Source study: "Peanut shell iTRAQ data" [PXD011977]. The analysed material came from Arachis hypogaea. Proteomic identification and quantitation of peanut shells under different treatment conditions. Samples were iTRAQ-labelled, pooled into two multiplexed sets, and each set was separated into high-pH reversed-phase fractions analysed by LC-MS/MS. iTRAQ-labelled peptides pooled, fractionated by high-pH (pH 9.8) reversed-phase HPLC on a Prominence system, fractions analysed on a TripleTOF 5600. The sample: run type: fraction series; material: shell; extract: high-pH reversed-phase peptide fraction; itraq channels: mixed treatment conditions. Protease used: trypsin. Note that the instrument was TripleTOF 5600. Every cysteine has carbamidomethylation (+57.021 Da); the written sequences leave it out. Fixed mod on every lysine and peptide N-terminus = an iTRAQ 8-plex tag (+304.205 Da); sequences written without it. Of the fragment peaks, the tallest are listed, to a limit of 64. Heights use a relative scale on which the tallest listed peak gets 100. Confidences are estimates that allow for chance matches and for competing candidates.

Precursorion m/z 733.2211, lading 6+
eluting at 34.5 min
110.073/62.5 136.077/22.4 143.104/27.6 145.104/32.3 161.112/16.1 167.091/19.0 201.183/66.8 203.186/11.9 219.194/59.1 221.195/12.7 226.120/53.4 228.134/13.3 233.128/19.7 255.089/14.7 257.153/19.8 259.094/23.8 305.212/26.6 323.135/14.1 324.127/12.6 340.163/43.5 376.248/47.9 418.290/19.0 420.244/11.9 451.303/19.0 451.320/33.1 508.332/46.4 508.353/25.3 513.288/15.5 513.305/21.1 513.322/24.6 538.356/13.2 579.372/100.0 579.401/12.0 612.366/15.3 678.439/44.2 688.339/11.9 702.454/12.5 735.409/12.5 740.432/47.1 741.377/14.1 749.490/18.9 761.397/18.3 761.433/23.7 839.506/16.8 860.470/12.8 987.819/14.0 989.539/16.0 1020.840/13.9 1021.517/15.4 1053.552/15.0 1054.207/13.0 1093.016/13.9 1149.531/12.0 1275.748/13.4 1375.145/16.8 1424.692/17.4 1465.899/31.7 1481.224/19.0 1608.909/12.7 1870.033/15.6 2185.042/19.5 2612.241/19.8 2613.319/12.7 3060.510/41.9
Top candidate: AHVQVVDSN[Ammonia-loss]GDRVFDEELQEGHVLVVPQNFAVAGK
ID confidence: very low
Observed mass: 4393.283 Da
Fragment annotation:
110.073/62.5[imm H] 136.077/22.4[unassigned] 143.104/27.6[unassigned] 145.104/32.3[unassigned] 161.112/16.1[unassigned] 167.091/19.0[unassigned] 201.183/66.8[unassigned] 203.186/11.9[unassigned] 219.194/59.1[unassigned] 221.195/12.7[unassigned] 226.120/53.4[unassigned] 228.134/13.3[internal-VQ] 233.128/19.7[unassigned] 255.089/14.7[unassigned] 257.153/19.8[b_2 2+] 259.094/23.8[unassigned] 305.212/26.6[cleaved tag] 323.135/14.1[unassigned] 324.127/12.6[internal-EGH] 340.163/43.5[unassigned] 376.248/47.9[b_1] 418.290/19.0[unassigned] 420.244/11.9[unassigned] 451.303/19.0[unassigned] 451.320/33.1[y_1] 508.332/46.4[y_2] 508.353/25.3[unassigned] 513.288/15.5[unassigned] 513.305/21.1[b_2] 513.322/24.6[unassigned] 538.356/13.2[unassigned] 579.372/100.0[y_3] 579.401/12.0[unassigned] 612.366/15.3[b_3] 678.439/44.2[y_4] 688.339/11.9[unassigned] 702.454/12.5[unassigned] 735.409/12.5[unassigned] 740.432/47.1[b_4] 741.377/14.1[unassigned] 749.490/18.9[y_5] 761.397/18.3[unassigned] 761.433/23.7[unassigned] 839.506/16.8[b_5] 860.470/12.8[unassigned] 987.819/14.0[b_24 3+] 989.539/16.0[unassigned] 1020.840/13.9[b_25 3+] 1021.517/15.4[unassigned] 1053.552/15.0[unassigned] 1054.207/13.0[unassigned] 1093.016/13.9[b_17 2+] 1149.531/12.0[unassigned] 1275.748/13.4[unassigned] 1375.145/16.8[b_22 2+] 1424.692/17.4[b_23 2+] 1465.899/31.7[unassigned] 1481.224/19.0[b_24 2+] 1608.909/12.7[unassigned] 1870.033/15.6[unassigned] 2185.042/19.5[b_17] 2612.241/19.8[b_21] 2613.319/12.7[unassigned] 3060.510/41.9[b_25]